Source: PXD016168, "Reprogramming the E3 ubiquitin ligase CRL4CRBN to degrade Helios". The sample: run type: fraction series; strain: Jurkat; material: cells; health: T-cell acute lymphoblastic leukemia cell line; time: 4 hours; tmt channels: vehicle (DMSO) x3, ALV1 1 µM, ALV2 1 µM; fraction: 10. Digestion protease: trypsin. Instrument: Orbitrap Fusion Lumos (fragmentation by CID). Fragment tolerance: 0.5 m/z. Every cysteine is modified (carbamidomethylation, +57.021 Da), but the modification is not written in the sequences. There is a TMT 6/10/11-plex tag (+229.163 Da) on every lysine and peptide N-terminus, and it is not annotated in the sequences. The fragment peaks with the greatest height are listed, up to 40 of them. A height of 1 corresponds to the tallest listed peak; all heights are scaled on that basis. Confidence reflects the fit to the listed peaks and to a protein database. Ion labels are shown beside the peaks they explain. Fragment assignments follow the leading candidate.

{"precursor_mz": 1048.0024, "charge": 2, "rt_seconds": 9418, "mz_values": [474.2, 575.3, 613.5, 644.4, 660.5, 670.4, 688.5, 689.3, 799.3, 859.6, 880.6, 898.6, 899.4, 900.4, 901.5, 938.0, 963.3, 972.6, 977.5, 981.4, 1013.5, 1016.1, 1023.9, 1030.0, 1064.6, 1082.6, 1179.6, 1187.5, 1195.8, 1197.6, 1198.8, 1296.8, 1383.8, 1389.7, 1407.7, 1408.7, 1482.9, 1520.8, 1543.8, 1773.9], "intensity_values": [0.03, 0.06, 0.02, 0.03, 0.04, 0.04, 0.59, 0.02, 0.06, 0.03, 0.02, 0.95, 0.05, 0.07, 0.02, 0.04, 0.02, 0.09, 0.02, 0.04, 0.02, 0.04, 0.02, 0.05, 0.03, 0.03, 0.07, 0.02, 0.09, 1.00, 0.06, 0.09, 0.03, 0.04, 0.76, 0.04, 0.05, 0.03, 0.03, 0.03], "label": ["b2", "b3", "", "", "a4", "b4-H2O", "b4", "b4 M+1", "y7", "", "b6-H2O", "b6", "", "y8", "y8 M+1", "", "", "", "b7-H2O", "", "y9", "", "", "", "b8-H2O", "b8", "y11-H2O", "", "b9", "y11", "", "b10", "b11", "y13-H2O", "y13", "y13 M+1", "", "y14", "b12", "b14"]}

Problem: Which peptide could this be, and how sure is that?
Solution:
  EDTIPIPSLTSCTETSD, high

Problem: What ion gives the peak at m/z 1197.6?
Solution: The peak at m/z 1197.6 belongs to y11, i.e. the last 11 residues (PSLTSCTETSD), charge 1+.

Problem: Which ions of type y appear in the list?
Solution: y7, y8, y9, y11, y13 and y14.